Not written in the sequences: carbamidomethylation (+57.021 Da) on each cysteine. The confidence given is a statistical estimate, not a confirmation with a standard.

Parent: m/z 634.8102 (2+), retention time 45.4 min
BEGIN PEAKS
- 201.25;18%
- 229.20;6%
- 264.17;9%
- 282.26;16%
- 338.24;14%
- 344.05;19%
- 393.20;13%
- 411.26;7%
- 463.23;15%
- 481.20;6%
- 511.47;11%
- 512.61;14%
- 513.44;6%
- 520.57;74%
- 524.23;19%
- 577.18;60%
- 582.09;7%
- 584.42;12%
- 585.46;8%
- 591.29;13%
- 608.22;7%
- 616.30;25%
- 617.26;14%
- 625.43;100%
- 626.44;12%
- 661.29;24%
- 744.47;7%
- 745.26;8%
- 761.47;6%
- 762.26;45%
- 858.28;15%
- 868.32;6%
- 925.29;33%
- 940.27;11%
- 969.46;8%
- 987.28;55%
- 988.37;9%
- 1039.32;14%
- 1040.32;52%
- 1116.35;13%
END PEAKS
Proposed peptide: DLDYTHLEEK(+6)
Confidence: 99%
Lower-ranked matches: nothing close
Monoisotopic mass: 1267.6028 Da; Mass error: +2.4 ppm; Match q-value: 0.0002; Species: Mus musculus; Observed mass: 1267.606 Da
Fragment ions:
BEGIN PEAKS
- 201.25;18% = ?
- 229.20;6% = b2
- 264.17;9% = ?
- 282.26;16% = ?
- 338.24;14% = ?
- 344.05;19% = b3
- 393.20;13% = ?
- 411.26;7% = y3
- 463.23;15% = y7^2
- 481.20;6% = ?
- 511.47;11% = ?
- 512.61;14% = ?
- 513.44;6% = ?
- 520.57;74% = y8^2
- 524.23;19% = y4
- 577.18;60% = y9^2
- 582.09;7% = ?
- 584.42;12% = ?
- 585.46;8% = ?
- 591.29;13% = ?
- 608.22;7% = b5
- 616.30;25% = ?
- 617.26;14% = ?
- 625.43;100% = precursor-18^2
- 626.44;12% = ?
- 661.29;24% = y5
- 744.47;7% = ?
- 745.26;8% = ?
- 761.47;6% = ?
- 762.26;45% = y6
- 858.28;15% = b7
- 868.32;6% = ?
- 925.29;33% = y7
- 940.27;11% = ?
- 969.46;8% = b8-18
- 987.28;55% = b8
- 988.37;9% = b8 M+1
- 1039.32;14% = ?
- 1040.32;52% = y8
- 1116.35;13% = b9
END PEAKS

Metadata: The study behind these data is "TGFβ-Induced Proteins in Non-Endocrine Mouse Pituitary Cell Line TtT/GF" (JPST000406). Source organism: Mus musculus. The proteins were cleaved with trypsin. Instrument of acquisition: LTQ Orbitrap. Fragment masses are of low resolution, good to about 0.5 m/z.